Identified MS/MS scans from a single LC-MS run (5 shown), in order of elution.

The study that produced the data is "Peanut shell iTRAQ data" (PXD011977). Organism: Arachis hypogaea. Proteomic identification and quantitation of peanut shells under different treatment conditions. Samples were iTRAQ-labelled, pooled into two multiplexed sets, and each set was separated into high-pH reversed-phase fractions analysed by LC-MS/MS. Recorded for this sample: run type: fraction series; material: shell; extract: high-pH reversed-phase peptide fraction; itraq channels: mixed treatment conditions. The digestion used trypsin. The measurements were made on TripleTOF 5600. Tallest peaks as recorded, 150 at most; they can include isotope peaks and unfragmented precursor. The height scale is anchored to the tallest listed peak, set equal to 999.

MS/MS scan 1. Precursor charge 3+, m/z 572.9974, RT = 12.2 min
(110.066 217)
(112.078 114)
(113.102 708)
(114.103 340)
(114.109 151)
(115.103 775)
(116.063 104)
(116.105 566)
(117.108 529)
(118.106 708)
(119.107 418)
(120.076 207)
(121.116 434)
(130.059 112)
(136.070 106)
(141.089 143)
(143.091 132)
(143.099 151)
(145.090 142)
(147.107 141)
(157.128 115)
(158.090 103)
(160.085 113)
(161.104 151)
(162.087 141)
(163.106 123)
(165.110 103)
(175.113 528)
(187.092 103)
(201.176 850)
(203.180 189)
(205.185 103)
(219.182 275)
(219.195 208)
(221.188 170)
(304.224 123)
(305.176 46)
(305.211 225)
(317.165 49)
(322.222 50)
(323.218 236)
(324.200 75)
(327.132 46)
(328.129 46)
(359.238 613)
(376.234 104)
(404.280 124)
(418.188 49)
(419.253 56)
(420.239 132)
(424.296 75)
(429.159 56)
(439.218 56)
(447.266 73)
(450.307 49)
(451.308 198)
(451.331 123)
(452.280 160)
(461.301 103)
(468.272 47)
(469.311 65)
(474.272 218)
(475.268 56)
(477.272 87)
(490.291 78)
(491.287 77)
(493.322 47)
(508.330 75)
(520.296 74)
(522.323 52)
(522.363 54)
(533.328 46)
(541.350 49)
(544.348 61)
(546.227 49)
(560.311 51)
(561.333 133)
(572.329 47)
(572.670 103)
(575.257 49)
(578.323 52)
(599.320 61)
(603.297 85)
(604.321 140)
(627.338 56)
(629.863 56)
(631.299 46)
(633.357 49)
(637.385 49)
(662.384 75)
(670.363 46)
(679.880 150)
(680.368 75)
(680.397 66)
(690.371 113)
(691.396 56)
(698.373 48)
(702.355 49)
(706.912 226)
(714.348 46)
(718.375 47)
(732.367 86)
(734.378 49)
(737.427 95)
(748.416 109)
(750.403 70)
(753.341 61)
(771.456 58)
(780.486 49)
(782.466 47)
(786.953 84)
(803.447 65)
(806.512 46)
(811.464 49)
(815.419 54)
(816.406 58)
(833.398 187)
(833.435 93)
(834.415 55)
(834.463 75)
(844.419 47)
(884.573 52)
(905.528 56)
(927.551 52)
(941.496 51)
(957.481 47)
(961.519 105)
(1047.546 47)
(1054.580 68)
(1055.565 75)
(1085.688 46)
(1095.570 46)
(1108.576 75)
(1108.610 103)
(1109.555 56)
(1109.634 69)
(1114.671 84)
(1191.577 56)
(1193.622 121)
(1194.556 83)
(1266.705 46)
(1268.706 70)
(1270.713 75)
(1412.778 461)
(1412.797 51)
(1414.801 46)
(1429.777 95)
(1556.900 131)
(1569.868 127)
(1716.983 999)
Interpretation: [iTRAQ8plex]-FK[iTRAQ8plex]TEEDAIR
Match probability: 99%
Formula: C62[13C]14H125N19[15N]2O23 | Intensity explained: 38% | Backbone bonds with an ion: 7 of 8 | Precursor neutral mass: 1715.970 Da
What each peak is: 359.238 y(3) | 474.272 y(4) | 603.297 y(5) | 833.398 y(7) | 633.357 y(8)(2+) | 452.280 b(1) | 884.573 b(2) | 493.322 b(3)(2+) | 1114.671 b(4) | 679.880 b(6)(2+) | 1429.777 b(7) | 158.090 y(1)-17 | 714.348 y(6)-18 | 1716.983 prec | 305.211 cleaved tag | 113.102 tag reporter | 114.103 tag reporter | 114.109 tag reporter | 115.103 tag reporter | 116.105 tag reporter | 117.108 tag reporter | 118.106 tag reporter | 119.107 tag reporter | 121.116 tag reporter

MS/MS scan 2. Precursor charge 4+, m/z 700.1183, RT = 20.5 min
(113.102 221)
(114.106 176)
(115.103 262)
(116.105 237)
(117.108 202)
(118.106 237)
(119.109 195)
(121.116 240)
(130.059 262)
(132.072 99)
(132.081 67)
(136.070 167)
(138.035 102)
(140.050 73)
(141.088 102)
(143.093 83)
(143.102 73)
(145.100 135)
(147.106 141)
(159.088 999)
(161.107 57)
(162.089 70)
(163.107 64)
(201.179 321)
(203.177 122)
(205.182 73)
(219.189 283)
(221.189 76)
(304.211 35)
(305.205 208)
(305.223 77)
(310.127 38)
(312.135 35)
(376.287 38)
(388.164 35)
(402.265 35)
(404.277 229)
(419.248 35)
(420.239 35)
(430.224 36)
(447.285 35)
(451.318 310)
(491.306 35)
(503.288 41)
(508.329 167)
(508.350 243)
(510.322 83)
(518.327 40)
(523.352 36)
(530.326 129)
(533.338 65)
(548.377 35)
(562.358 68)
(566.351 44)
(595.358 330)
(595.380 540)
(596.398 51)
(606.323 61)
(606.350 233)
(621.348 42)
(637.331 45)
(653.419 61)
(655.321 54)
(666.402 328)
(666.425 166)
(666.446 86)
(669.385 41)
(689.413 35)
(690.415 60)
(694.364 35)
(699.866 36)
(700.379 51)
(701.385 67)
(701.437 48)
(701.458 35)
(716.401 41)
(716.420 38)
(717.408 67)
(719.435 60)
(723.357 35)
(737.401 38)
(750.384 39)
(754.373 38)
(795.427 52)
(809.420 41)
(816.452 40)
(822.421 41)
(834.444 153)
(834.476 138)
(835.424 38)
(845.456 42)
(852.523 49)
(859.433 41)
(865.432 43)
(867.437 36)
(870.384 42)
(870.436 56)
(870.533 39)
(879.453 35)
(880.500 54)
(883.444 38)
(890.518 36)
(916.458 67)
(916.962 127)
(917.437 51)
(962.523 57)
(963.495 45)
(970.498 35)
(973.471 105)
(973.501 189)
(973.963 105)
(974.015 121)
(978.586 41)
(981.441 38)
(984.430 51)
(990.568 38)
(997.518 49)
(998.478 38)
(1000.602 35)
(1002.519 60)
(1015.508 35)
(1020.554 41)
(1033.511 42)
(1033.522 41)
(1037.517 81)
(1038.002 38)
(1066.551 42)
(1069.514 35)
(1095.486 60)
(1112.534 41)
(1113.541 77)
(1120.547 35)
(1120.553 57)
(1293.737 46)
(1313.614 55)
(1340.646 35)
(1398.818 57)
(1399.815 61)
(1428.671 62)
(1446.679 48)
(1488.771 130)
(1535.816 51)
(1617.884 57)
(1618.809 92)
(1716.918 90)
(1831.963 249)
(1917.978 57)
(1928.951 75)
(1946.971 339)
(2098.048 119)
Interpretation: [iTRAQ8plex]-VSDIDQPSRADEVDNWASGK[iTRAQ8plex]
Match probability: 99%
Formula: C105[13C]14H189N33[15N]2O42 | Intensity explained: 36% | Backbone bonds with an ion: 13 of 19 | Precursor neutral mass: 2796.444 Da
What each peak is: 451.318 y(1) | 508.350 y(2) | 595.380 y(3) | 666.402 y(4) | 655.321 y(15)(3+) | 404.277 b(1) | 606.350 b(3) | 719.435 b(4) | 834.444 b(5) | 962.523 b(6) | 1488.771 b(11) | 809.420 b(12)(2+) | 916.458 b(14)(2+) | 973.471 b(15)(2+) | 834.476 y(5)-18 | 1946.971 y(15)-17 | 973.501 y(15)-18(2+) | 816.452 b(5)-18 | 1928.951 b(15)-17 | 376.287 a(1) | 113.102 tag reporter | 114.106 tag reporter | 115.103 tag reporter | 116.105 tag reporter | 117.108 tag reporter | 118.106 tag reporter | 119.109 tag reporter | 121.116 tag reporter | 916.962 b(14)(2+) 13C

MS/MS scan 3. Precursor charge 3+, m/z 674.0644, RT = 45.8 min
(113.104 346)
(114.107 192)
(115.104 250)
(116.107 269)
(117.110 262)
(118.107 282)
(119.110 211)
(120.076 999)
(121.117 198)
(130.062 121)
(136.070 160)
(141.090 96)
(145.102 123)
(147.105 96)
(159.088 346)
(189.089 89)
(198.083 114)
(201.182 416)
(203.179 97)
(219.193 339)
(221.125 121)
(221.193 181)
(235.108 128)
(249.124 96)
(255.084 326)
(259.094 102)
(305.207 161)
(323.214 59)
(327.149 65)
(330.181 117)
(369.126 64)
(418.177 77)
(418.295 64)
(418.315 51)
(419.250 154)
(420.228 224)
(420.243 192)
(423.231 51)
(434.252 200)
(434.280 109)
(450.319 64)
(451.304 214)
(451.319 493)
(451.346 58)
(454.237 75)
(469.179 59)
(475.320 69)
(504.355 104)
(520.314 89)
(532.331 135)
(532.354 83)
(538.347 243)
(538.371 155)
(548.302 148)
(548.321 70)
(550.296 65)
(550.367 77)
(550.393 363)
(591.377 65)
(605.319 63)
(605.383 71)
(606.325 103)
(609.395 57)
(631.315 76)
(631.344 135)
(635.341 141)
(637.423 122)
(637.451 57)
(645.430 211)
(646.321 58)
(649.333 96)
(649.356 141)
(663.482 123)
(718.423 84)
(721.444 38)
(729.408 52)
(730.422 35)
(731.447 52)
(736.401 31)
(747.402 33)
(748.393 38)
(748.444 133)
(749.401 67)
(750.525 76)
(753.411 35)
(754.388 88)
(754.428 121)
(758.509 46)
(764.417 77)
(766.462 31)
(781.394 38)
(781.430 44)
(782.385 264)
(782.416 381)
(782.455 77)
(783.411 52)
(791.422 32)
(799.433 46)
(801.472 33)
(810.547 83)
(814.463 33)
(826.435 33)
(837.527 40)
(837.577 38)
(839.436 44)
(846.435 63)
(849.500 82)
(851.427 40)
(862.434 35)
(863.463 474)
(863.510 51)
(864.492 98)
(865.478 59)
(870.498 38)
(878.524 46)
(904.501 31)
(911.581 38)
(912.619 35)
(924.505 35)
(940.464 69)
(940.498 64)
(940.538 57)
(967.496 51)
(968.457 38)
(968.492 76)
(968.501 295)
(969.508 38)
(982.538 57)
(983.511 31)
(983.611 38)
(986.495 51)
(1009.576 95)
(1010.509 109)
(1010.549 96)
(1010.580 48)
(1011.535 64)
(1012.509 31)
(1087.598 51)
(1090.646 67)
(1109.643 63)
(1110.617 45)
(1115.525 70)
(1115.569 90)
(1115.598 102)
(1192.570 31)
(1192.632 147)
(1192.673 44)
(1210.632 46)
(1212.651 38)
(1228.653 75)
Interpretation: [iTRAQ8plex]-DQTVDFVTFLVK[iTRAQ8plex]
Match probability: 99%
Formula: C80[13C]14H150N20[15N]2O26 | Intensity explained: 27% | Backbone bonds with an ion: 10 of 11 | Precursor neutral mass: 2019.171 Da
What each peak is: 451.319 y(1) | 550.393 y(2) | 663.482 y(3) | 810.547 y(4) | 911.581 y(5) | 420.243 b(1) | 548.302 b(2) | 649.356 b(3) | 863.463 b(5) | 1010.509 b(6) | 1210.632 b(8) | 631.344 b(3)-18 | 730.422 b(4)-18 | 846.435 b(5)-17 | 1192.632 b(8)-18 | 520.314 a(2) | 113.104 tag reporter | 114.107 tag reporter | 115.104 tag reporter | 116.107 tag reporter | 117.110 tag reporter | 118.107 tag reporter | 119.110 tag reporter | 121.117 tag reporter

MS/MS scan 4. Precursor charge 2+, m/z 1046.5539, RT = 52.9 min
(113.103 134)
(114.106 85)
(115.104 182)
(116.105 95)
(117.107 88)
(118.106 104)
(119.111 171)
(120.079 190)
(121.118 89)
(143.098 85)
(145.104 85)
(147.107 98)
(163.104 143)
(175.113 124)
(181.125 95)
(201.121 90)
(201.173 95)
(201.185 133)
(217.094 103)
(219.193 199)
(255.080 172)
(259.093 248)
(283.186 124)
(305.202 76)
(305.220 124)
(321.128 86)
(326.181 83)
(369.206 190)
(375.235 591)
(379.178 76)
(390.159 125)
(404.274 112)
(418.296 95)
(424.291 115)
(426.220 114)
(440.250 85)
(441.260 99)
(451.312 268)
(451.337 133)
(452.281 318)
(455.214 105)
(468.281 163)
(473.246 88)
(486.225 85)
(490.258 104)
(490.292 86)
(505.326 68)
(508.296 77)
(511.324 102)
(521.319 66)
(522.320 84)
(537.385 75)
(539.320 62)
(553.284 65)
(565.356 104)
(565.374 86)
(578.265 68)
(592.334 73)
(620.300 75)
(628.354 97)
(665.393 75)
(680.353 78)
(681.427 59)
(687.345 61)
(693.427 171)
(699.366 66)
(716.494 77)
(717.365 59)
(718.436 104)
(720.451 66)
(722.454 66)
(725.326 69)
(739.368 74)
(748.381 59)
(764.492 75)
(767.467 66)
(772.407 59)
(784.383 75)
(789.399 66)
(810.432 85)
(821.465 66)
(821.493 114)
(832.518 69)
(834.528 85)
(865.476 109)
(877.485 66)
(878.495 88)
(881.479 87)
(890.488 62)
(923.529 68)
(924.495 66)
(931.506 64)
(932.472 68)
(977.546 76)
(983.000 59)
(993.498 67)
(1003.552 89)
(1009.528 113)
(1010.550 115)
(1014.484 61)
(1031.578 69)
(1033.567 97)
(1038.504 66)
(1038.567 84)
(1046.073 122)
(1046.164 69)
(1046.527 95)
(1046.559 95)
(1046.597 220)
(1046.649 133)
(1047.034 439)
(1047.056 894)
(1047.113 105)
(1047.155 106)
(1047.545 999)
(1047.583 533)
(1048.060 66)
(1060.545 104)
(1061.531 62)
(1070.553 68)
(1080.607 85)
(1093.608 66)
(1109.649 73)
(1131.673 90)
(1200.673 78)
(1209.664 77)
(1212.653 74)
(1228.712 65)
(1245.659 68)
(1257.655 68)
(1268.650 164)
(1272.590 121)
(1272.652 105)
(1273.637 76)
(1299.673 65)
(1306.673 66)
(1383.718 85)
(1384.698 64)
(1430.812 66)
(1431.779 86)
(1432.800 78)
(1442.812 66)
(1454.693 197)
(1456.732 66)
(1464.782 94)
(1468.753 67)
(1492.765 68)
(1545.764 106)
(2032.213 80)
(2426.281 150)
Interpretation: [iTRAQ8plex]-FLQQPDEFFFNSLR
Match probability: 90%
Formula: C92[13C]7H142N23[15N]O26 | Intensity explained: 14% | Backbone bonds with an ion: 7 of 13 | Precursor neutral mass: 2091.093 Da
What each peak is: 375.235 y(3) | 452.281 b(1) | 565.374 b(2) | 693.427 b(3) | 821.493 b(4) | 1033.567 b(6) | 1456.732 b(9) | 424.291 a(1) | 113.103 tag reporter | 114.106 tag reporter | 115.104 tag reporter | 116.105 tag reporter | 117.107 tag reporter | 118.106 tag reporter | 119.111 tag reporter | 121.118 tag reporter

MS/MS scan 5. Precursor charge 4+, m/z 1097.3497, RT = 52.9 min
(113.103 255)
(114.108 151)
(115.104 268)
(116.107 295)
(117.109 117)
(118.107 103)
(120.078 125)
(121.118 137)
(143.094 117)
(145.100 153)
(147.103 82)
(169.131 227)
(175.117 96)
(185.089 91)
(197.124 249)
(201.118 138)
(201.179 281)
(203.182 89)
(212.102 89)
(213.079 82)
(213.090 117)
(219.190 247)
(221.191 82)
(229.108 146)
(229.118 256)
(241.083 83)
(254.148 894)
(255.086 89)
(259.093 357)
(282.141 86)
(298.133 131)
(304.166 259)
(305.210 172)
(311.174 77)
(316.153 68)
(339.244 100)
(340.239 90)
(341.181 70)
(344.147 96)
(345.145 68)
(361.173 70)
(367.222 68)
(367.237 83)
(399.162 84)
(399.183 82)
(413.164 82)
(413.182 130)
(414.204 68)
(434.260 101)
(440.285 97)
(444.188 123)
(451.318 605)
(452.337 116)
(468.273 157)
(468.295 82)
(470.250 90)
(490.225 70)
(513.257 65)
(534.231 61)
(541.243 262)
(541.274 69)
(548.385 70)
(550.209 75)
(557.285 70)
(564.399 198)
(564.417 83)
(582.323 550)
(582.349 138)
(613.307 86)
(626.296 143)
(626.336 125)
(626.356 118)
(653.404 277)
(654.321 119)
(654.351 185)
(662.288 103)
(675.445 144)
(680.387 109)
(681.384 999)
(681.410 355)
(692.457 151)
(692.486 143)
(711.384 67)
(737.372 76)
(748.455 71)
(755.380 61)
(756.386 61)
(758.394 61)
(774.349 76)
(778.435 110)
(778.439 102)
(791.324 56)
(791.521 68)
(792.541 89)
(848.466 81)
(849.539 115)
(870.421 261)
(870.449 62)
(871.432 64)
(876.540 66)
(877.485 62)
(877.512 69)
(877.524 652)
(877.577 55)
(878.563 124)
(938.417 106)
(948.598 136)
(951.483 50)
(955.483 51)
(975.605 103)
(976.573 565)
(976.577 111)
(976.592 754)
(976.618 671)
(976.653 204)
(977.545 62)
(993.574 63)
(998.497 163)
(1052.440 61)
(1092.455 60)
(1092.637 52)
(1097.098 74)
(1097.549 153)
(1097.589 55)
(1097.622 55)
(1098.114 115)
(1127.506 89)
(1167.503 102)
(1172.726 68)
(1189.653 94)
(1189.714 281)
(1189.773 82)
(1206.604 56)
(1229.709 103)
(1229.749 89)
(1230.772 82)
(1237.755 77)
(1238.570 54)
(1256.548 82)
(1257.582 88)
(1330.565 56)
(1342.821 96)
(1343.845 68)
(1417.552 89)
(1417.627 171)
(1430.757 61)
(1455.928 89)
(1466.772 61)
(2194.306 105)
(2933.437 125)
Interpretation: [iTRAQ8plex]-YNVPVVPVGLLPPSMQITDQEEEENNPDWVQIK[iTRAQ8plex]
Match probability: 90%
Formula: C183[13C]14H309N47[15N]2O61S | Intensity explained: 34% | Backbone bonds with an ion: 13 of 32 | Precursor neutral mass: 4385.370 Da
What each peak is: 451.318 y(1) | 564.399 y(2) | 692.457 y(3) | 791.521 y(4) | 1092.637 y(6) | 468.273 b(1) | 582.323 b(2) | 681.384 b(3) | 778.439 b(4) | 877.524 b(5) | 976.577 b(6) | 1229.709 b(9) | 1342.821 b(10) | 675.445 y(3)-17 | 440.285 a(1) | 653.404 a(3) | 254.148 internal-PVG | 413.182 internal-PPSM | 444.188 internal-PSMQ | 541.243 internal-PPSMQ | 626.296 internal-PDWVQ | 305.210 cleaved tag | 113.103 tag reporter | 114.108 tag reporter | 115.104 tag reporter | 116.107 tag reporter | 117.109 tag reporter | 118.107 tag reporter | 121.118 tag reporter